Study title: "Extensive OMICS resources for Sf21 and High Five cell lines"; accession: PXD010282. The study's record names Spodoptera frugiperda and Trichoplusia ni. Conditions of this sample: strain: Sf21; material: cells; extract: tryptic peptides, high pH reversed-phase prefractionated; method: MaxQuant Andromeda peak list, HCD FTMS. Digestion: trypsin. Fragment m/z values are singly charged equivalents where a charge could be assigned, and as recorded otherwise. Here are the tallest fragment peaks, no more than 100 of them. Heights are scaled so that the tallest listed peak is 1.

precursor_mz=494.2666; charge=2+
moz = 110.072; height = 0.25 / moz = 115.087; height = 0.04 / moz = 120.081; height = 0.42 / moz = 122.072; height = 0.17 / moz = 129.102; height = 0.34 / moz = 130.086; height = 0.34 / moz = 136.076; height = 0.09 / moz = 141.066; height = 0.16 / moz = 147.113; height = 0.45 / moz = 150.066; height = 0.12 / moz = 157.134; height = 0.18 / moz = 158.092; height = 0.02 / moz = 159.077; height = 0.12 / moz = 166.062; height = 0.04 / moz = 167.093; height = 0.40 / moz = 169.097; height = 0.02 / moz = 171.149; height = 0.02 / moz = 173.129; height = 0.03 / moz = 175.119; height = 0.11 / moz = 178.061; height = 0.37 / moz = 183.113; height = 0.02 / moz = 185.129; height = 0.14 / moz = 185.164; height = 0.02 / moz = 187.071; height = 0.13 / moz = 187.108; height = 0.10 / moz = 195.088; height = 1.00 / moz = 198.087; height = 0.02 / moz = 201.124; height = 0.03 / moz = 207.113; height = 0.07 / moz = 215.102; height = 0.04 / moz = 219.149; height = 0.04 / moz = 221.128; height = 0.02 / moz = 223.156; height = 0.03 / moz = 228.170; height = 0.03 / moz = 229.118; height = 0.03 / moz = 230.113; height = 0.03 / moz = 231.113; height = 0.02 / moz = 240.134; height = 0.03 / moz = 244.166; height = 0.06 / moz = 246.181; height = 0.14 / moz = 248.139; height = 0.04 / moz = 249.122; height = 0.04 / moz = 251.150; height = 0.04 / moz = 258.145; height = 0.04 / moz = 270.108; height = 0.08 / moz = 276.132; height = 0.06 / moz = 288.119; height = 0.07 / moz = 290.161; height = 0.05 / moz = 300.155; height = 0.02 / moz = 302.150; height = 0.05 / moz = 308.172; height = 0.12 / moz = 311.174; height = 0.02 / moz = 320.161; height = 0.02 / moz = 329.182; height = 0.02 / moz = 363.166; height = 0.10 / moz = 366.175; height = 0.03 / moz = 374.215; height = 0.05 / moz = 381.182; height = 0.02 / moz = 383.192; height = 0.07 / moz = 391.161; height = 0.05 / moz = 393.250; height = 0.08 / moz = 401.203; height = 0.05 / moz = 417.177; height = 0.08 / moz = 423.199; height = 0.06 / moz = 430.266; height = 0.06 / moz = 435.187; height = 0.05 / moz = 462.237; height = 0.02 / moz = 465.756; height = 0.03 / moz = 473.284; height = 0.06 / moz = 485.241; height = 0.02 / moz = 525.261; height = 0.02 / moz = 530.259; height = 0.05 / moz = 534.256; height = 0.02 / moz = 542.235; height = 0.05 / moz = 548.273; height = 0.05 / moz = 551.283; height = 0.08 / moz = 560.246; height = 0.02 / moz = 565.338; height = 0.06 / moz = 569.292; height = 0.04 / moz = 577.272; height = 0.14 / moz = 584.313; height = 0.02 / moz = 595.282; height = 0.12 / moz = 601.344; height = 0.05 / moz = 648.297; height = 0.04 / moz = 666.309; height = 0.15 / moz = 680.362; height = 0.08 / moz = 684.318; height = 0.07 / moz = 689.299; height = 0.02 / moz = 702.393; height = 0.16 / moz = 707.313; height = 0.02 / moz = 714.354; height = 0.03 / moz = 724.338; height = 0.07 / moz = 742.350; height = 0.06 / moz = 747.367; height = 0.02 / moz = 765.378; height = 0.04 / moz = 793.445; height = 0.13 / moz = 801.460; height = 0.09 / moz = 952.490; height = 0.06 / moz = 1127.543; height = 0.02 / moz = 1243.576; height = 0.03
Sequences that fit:
#1 GHLDATFVK: secure, 99%
Theoretical neutral mass: 986.5185 Da | Precursor error: +0.1 ppm | Matched intensity: 58% | Bonds covered: 7 of 8 | Measured neutral mass: 986.519 Da | Order not shown by the fragments: A5-T6
Ions assigned:
mz,ion
195.09,b2
147.11,y1
120.08,immonium F
167.09,a2
130.09,y1-NH3
129.10,y1-H2O
110.07,immonium H
246.18,y2
577.27,b6-H2O
187.07,internal DA
793.45,y7
595.28,b6
308.17,b3
159.08,internal DA-CO
680.36,y6
270.11,internal DAT-H2O
393.25,y3
724.34,b7-H2O
288.12,internal DAT
423.20,b4
565.34,y5
742.35,b7
290.16,b3-H2O
302.15,internal ATF-H2O
435.19,internal DATF
401.20,internal LDAT
251.15,internal HL
249.12,internal TF
229.12,internal LD
223.16,internal HL-CO
201.12,internal LD-CO
465.76,y8(2+)
714.35,a7
228.17,y2-H2O
366.18,internal HLD
320.16,internal ATF
300.16,internal LDA
221.13,internal TF-CO
231.11,internal TF-H2O